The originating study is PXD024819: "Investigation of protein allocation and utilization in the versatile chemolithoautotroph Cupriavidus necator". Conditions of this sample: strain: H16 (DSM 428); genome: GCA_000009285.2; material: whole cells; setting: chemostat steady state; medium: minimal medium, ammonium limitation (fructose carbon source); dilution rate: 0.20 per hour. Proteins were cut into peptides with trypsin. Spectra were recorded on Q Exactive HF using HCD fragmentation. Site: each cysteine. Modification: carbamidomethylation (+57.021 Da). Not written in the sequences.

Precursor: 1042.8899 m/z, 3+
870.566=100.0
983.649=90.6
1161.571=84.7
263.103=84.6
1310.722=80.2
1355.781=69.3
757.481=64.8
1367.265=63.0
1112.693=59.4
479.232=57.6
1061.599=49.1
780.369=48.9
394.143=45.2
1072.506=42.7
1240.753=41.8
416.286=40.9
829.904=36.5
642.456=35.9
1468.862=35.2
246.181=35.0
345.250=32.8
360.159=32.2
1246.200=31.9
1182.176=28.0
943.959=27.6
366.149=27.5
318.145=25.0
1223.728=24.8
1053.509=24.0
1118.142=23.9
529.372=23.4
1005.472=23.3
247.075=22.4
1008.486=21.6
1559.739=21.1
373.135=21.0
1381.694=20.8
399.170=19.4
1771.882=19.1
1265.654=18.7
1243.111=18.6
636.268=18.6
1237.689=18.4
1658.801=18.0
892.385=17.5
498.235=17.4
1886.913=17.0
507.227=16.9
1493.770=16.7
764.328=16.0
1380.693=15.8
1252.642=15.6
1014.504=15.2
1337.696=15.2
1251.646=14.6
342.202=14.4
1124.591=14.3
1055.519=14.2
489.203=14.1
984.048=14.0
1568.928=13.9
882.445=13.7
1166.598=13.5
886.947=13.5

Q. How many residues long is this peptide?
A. The peptide is 26 residues long.

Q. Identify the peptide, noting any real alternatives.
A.
1) FN[Deamidated]MIEQQIRPWDVLDQEILDLLAVVK | very high

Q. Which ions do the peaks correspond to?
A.
870.566  y(8)
983.649  y(9)
1161.571  b(9)
263.103  b(2)
1310.722  y(22)²⁺
1355.781  y(12)
757.481  y(7)
1367.265  y(23)²⁺
1112.693  y(10)
479.232  a(4)
1061.599  y(18)²⁺
780.369  b(12)²⁺
394.143  b(3)
1072.506  b(17)²⁺
1240.753  y(11)
416.286  y(4)
829.904  b(13)²⁺
642.456  y(6)
1468.862  y(13)
246.181  y(2)
345.250  y(3)
360.159  int(N[Deamidated]MI)
1246.200  y(21)²⁺
1182.176  y(20)²⁺
943.959  b(15)²⁺
366.149  a(3)
1223.728  y(11)-NH3
1118.142  y(19)²⁺
529.372  y(5)
1005.472  b(8)
247.075  int(N[Deamidated]M)
1559.739  b(12)
373.135  int(DQE)
1771.882  b(14)
1243.111  b(20)²⁺
636.268  b(5)
1237.689  y(21)-NH3²⁺
1658.801  b(13)
892.385  b(7)
498.235  int(PWDV)
1886.913  b(15)
507.227  b(4)
764.328  b(6)
342.202  int(ILD)
489.203  int(N[Deamidated]MIE)

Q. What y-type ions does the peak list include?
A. y2, y3, y4, y5, y6, y7, y8, y9, y10, y11, y12, y13, y18, y19, y20, y21, y22 and y23.

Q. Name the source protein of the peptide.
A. Protein-L-isoaspartate O-methyltransferase (BJN34_15450, A0A1U9URJ9), residues 8 to 33; number of other genes with the same peptide: 2.

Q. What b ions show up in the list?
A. b2, b3, b4, b5, b6, b7, b8, b9, b12, b13, b14, b15, b17 and b20.

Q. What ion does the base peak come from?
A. The signal at m/z 870.566 is annotated y(8): the last 8 residues (LDLLAVVK), charge 1+.